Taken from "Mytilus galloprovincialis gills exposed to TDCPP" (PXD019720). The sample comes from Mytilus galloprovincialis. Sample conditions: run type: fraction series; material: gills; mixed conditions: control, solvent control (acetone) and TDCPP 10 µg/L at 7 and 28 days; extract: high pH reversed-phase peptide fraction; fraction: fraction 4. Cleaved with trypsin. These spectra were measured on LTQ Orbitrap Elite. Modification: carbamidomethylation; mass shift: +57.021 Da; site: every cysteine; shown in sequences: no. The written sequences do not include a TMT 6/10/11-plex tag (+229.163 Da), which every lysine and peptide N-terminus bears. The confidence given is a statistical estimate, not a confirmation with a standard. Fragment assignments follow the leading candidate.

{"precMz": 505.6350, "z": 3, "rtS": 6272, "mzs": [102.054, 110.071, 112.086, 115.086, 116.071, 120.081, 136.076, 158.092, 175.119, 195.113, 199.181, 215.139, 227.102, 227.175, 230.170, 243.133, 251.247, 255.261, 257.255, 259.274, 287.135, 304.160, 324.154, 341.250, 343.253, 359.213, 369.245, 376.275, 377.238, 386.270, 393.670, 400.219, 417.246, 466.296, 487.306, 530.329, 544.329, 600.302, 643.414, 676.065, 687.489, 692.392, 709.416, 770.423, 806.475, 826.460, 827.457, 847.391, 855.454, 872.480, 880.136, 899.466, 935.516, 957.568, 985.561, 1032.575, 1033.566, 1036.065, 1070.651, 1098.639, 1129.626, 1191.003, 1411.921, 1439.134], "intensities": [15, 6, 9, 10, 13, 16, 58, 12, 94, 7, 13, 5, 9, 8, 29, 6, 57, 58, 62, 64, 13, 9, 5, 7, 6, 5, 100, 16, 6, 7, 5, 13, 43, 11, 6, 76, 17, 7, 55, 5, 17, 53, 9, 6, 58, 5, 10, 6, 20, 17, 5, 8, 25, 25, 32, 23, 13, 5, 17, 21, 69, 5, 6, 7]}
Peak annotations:
175.12: y1
304.16: y2
417.25: y3
530.33: y4
643.41: y5
806.48: y6
935.52: y7
1032.58: y8
1129.63: y9
386.27: b1
709.42: b4
872.48: b5
985.56: b6
1098.64: b7
158.09: y1-17
287.14: y2-17
400.22: y3-17
466.30: b2-17
692.39: b4-17
855.45: b5-17
957.57: a6
1070.65: a7
195.11: internal PP
199.18: internal LI-28
215.14: internal LE-28
227.10: internal PE
227.18: internal LI
243.13: internal LE
324.15: internal PPE
600.30: internal PPEYL
102.05: imm E
112.09: imm R-17
136.08: imm Y
230.17: tag ion
Assignment: RPPEYLILER
Reliability: 99%
Monoisotopic mass: 1513.8820 Da; Error: +0.8 ppm; Explained intensity: 61%; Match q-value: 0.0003; Order not shown by the fragments: none